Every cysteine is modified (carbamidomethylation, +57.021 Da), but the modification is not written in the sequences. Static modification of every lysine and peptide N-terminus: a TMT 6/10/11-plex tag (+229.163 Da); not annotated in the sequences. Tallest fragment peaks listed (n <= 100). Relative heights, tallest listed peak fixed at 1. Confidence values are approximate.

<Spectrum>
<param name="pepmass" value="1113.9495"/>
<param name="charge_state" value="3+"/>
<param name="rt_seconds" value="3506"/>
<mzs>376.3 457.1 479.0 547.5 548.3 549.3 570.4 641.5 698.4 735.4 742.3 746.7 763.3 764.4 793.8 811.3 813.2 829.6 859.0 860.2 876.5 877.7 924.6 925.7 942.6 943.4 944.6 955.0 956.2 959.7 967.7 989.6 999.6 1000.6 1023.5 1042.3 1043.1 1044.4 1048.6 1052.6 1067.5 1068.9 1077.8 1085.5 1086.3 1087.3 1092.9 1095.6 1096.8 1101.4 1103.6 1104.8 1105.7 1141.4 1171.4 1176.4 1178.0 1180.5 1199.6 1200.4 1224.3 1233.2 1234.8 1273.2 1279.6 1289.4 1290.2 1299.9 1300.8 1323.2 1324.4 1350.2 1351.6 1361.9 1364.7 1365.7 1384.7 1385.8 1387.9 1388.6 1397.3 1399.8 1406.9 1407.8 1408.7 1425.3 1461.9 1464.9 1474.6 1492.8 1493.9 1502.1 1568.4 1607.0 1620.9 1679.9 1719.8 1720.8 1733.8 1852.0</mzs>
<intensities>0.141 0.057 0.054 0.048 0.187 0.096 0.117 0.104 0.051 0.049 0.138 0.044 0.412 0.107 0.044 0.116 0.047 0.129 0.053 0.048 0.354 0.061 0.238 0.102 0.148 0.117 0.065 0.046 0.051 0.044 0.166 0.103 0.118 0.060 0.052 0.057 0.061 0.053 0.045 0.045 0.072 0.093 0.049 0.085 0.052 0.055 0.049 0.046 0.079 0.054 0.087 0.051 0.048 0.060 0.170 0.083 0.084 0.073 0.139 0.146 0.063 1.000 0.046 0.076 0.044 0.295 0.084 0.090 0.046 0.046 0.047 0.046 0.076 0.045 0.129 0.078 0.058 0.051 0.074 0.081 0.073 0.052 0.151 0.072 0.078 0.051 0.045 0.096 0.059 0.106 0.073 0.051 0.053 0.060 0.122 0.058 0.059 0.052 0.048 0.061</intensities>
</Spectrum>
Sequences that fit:
- VQLATSIGNPPVSLLQQCTNILSQGDK (0.99)
Mods: only the fixed ones
Elemental formula: C139[13C]8H249N37[15N]2O46S
Theoretical neutral mass: 3338.8274 Da
Precursor error: -0.2 ppm
Source protein: Isoform 2 of General vesicular transport factor p115 (USO1, O60763-2)
Species: Homo sapiens
Stretches of unproven order: V1-L3, N9-V12, S13-L14, S23-Q24
Marked peaks: {"y1+ +K": 376.3, "y3+ +GD": 548.3, "y5+ +SQ": 763.3, "y6+ +L": 876.5, "y7+ +I": 989.6, "y8+ +N": 1103.6, "y10+ +CT": 1364.7, "y11+ +Q": 1492.8, "y12+ +Q": 1620.9, "y15++ +SLL": 967.7, "y19++": 1171.4, "y20++ +G": 1199.6, "y22++ +SI": 1299.9, "y23++ +T": 1350.2, "b3+ +VQL": 570.4, "b4+ +A": 641.5, "b6+ +TS": 829.6, "b7+ +I": 942.6, "b8+ +G": 999.6, "b12+": 1406.9, "b14+ +SL": 1607.0, "b18++": 1068.9, "b20++ +TN": 1176.4, "b22++ +IL": 1289.4, "b25++ +SQG": 1425.3, "b16++ or b7-H2O+": 924.6, "y5+ isotope": 764.4, "y6+ isotope": 877.7, "b8+ isotope": 1000.6, "y10+ isotope": 1365.7, "b12+ isotope": 1407.8}

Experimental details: Taxonomy: Homo sapiens. Sample details: material: cell line lysate. Protease: trypsin. The measurements used Orbitrap Fusion as the mass spectrometer and CID for fragmentation. Fragments were measured at unit resolution, so match them within 0.5 m/z.